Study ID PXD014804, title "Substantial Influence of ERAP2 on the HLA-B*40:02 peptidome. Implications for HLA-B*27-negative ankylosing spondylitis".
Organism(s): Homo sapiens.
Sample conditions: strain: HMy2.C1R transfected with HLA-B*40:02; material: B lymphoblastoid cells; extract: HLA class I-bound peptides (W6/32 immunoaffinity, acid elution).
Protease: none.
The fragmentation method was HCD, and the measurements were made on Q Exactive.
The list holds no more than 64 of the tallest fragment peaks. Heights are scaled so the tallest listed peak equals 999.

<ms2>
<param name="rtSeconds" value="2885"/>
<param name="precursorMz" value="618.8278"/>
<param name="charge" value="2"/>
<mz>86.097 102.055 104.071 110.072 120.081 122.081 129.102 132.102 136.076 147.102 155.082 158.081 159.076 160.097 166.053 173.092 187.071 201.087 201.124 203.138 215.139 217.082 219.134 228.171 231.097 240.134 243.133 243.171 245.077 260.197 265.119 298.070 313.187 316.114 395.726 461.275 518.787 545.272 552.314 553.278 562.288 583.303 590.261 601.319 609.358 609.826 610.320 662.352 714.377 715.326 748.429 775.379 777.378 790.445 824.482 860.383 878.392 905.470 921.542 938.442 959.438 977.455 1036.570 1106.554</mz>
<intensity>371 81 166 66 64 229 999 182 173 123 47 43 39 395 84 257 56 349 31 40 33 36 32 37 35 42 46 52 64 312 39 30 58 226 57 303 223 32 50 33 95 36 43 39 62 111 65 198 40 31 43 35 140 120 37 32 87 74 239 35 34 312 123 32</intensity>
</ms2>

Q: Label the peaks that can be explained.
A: y1 at 132.102, y2 at 260.197, y5 at 609.358, y7 at 824.482, y8 at 921.542, y8++ at 461.275, y9 at 1036.570, y9++ at 518.787, y10++ at 583.303, b2 at 201.087, b3 at 316.114, b7 at 715.326, b8 at 878.392, b9 at 977.455, b10++ at 553.278, y2-NH3 at 243.171, b8-H2O at 860.383, b9-H2O at 959.438, a2 at 173.092, prec-H2O++ at 609.826, prec-NH3++ at 610.320, int ED-CO at 217.082, int VK at 228.171, int ED at 245.077, int PSK at 313.187, int PSKSYV at 662.352, L/I immonium at 86.097, E immonium at 102.055, Y immonium at 136.076

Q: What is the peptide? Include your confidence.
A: AEDPSKSYVKL (confidence 99%)

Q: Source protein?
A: Histone acetyltransferase type B catalytic subunit (HAT1, O14929), residues 275 to 285.

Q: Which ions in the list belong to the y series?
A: y1, y2, y5, y7, y8, y9 and y10.